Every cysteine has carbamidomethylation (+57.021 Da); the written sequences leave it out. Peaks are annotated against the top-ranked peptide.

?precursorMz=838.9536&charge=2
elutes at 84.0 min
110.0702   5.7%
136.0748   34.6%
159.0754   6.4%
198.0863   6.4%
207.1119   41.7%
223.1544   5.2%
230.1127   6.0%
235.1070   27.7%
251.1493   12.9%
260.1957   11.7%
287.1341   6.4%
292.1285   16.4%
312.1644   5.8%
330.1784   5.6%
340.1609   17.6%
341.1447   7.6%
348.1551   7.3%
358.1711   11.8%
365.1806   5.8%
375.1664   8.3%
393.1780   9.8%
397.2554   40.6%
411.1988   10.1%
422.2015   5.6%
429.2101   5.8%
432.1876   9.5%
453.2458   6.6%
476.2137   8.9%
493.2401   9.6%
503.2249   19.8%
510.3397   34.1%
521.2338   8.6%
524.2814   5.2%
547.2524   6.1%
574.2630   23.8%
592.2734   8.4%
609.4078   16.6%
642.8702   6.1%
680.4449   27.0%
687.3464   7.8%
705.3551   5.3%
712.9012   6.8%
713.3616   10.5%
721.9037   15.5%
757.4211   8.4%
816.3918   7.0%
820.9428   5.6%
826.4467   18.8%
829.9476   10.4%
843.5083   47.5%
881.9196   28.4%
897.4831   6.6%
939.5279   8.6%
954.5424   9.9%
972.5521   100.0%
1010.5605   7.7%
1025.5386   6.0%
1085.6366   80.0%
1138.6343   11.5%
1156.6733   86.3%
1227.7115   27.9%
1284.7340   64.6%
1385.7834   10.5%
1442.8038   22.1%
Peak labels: {"260.20": "y(2)", "397.26": "y(3)", "510.34": "y(4)", "609.41": "y(5)", "680.44": "y(6)", "843.51": "y(7)", "972.55": "y(8)", "1085.64": "y(9)", "1156.67": "y(10)", "1227.71": "y(11)", "1284.73": "y(12)", "642.87": "y(12)^2", "1385.78": "y(13)", "1442.80": "y(14)", "721.90": "y(14)^2", "757.42": "y(15)^2", "235.11": "b(2)", "292.13": "b(3)", "393.18": "b(4)", "521.23": "b(6)", "592.27": "b(7)", "705.36": "b(8)", "954.54": "y(8)-H2O", "712.90": "y(14)-H2O^2", "375.17": "b(4)-H2O", "432.19": "b(5)-H2O", "503.22": "b(6)-H2O", "574.26": "b(7)-H2O", "687.35": "b(8)-H2O", "816.39": "b(9)-H2O", "207.11": "a(2)", "365.18": "a(4)", "493.24": "a(6)", "829.95": "precursor-H2O^2", "159.08": "int(GT)", "223.15": "int(LH-CO)", "230.11": "int(AGT)", "251.15": "int(LH)", "287.13": "int(AGTG)", "110.07": "imm. H", "136.07": "imm. Y"}
Possible identities:
- YAGTGAAIEYAVLHLK: 99%
Molecular formula: C78H121N19O22
Calculated mass: 1675.8934 Da
Mass error: -0.4 ppm
Share of listed intensity explained: 81%
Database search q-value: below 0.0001
Residues the ladder does not order: L15-K16

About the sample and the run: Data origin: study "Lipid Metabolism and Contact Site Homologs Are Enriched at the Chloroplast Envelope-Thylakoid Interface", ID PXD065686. The sample analysed here came from Lathyrus oleraceus. The sample: material: chloroplast membrane fraction; extract: sucrose gradient membrane fraction, in-gel tryptic digest. The protein sample was treated with trypsin for digestion. Run on Orbitrap Eclipse.